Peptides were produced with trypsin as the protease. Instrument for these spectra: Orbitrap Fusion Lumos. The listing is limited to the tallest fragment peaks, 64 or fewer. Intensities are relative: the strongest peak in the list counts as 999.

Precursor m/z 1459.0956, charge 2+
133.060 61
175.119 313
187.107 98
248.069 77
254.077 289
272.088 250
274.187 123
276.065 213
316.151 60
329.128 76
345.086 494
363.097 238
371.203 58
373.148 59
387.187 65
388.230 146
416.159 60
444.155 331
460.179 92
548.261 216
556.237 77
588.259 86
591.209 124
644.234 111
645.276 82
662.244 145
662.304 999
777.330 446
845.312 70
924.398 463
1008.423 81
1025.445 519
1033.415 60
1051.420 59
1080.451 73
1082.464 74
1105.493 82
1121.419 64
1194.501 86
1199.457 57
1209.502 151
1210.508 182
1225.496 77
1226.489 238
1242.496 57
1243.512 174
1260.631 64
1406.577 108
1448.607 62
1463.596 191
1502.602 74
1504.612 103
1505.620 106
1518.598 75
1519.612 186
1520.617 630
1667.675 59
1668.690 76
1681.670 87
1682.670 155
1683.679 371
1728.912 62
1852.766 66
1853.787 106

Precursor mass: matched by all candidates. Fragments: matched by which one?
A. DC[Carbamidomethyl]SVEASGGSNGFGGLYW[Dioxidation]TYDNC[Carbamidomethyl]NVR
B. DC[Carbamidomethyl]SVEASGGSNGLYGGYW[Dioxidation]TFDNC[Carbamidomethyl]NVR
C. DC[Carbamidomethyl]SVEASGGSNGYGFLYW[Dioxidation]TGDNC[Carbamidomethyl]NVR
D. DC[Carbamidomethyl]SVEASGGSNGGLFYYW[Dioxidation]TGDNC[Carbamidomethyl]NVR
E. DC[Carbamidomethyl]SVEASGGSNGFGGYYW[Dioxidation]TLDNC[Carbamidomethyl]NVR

B, i.e. DC[Carbamidomethyl]SVEASGGSNGLYGGYW[Dioxidation]TFDNC[Carbamidomethyl]NVR. Looking at matched b and y ions, we get 12 for A, 19 for B, 12 for C, 12 for D and 12 for E.

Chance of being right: 90%
Peak annotations: y5 at 662.304, y12 at 1520.617, y8 at 1025.445, b3-H2O at 345.086, y7 at 924.398, y6 at 777.330, y13 at 1683.679, b4-H2O at 444.155, y1 at 175.119, b3 at 363.097, y9-NH3 at 1226.489, y4 at 548.261, b2 at 276.065, y11 at 1463.596, y9 at 1243.512, y3 at 388.230, b6 at 662.244, b5 at 591.209, y2 at 274.187, b6-H2O at 644.234, y10 at 1406.577, y15 at 1853.787, int(SV) at 187.107, y5-NH3 at 645.276, y8-NH3 at 1008.423, a2 at 248.069, y9-H2O at 1225.496, y12-H2O at 1502.602, b9-H2O at 845.312, int(SVEA) at 387.187, b12 at 1121.419, int(SVE) at 316.151, y3-NH3 at 371.203